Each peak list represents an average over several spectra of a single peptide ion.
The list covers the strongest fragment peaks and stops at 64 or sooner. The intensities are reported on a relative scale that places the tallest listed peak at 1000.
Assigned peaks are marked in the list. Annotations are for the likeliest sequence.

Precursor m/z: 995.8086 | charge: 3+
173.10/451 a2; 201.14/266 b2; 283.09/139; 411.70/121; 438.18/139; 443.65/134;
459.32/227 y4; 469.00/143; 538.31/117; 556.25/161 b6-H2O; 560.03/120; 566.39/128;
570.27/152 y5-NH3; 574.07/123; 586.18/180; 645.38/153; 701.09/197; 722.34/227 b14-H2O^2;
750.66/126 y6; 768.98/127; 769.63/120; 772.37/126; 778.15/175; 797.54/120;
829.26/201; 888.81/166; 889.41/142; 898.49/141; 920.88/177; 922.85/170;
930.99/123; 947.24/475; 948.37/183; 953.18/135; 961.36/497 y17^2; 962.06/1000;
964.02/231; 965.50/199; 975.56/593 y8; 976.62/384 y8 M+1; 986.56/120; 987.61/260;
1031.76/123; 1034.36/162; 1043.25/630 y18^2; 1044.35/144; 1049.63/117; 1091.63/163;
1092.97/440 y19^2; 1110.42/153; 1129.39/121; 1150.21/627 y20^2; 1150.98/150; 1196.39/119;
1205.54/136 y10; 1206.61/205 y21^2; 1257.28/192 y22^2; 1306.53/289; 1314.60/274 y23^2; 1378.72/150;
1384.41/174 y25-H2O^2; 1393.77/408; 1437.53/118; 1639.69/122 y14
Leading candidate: SIGTNTIDVYPGKDFGDDDPQYQQALK
ID confidence: 0.99
Lower-ranked matches: nothing close
Modified residues: none
Monoisotopic mass: 2984.4040 Da
Share of listed intensity explained: 41%
Cleavages seen: 13 of 26

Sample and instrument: The sample under study is from Escherichia coli. Spectra were acquired by HCD fragmentation. Fragment masses are of low resolution, good to about 0.5 m/z.